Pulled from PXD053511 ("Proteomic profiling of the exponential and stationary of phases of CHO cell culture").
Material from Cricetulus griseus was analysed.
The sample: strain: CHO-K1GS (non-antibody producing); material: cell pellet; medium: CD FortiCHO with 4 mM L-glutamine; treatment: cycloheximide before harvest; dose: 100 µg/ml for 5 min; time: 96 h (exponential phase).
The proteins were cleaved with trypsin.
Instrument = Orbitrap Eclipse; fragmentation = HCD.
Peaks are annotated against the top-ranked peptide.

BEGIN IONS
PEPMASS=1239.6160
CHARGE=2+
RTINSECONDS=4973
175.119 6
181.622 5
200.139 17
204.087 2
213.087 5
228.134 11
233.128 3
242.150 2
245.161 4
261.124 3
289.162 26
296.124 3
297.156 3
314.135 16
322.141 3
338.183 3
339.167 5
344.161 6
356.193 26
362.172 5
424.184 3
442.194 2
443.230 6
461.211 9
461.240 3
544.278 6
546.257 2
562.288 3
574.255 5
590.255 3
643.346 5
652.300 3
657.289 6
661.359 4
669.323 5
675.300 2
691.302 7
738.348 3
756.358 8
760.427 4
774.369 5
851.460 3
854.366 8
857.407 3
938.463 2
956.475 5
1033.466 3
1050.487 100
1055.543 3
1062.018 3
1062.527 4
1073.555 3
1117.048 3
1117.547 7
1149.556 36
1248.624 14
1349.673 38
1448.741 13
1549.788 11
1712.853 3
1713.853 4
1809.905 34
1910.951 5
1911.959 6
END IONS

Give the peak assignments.
y1 at 175.12, a2 at 200.14, int. PD at 213.09, b2 at 228.13, int. PY-CO at 233.13, int. LQ at 242.15, int. PY at 261.12, y3 at 289.16, int. PDT-H2O at 296.12, int. PDT at 314.14, b3-H2O at 338.18, b3-NH3 at 339.17, int. TPY-H2O at 344.16, b3 at 356.19, int. TPY at 362.17, int. QPDT at 442.19, y5 at 461.21, int. PYTV at 461.24, int. PYTVT at 562.29, int. PDTPY at 574.26, y6 at 590.26, b6-NH3 at 652.30, int. PYTVTV at 661.36, b6 at 669.32, int. PDTPYT at 675.30, y7 at 691.30, y8 at 854.37, y10-NH3 at 1033.47, y10 at 1050.49, y20++ at 1062.02, y20++ 13C at 1062.53, y21-H2O++ at 1117.05, y21-H2O++ 13C at 1117.55, y11 at 1149.56, y12 at 1248.62, y13 at 1349.67, y14 at 1448.74, y15 at 1549.79, y16 at 1712.85, y16 13C at 1713.85, y17 at 1809.91, y18 at 1910.95, y18 13C at 1911.96

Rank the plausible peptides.
1) NLQPDTPYTVTVVPVYTEGDGGR | confident, 99%

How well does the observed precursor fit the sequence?
Compared with the calculated m/z (1239.6110), the error amounts to +4.0 ppm.

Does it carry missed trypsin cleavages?
Zero missed sites.

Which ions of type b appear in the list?
b2, b3 and b6.